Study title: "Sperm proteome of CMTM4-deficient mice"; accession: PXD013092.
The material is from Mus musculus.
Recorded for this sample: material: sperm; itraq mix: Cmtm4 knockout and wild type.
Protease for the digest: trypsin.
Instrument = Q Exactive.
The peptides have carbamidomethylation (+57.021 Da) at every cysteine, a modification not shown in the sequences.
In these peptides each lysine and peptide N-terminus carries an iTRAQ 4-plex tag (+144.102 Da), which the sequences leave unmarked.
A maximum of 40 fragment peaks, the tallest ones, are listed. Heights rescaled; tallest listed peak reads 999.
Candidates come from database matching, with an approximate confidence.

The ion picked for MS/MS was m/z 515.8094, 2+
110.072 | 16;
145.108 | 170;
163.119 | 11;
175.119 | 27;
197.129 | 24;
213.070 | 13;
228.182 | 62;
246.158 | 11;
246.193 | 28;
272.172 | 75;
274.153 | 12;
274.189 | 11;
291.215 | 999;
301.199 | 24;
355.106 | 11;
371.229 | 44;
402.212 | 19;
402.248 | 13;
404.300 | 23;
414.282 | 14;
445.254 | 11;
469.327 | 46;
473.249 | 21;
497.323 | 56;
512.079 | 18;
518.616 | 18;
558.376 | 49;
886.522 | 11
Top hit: EAGAPGIK [0.99]
Mods: only the fixed ones; Chemical formula: C40[13C]6H79N11[15N]2O13; Theoretical neutral mass: 1029.6062 Da; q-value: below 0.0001; Order not shown by the fragments: A2-G3, P5-G6
Fragment ions: y1 (291.215), y2 (404.300), y4 (558.376), b1 (274.153), b3 (402.212), b4 (473.249), y1-NH3 (274.189), a1 (246.158), a4 (445.254), cleaved tag (145.108)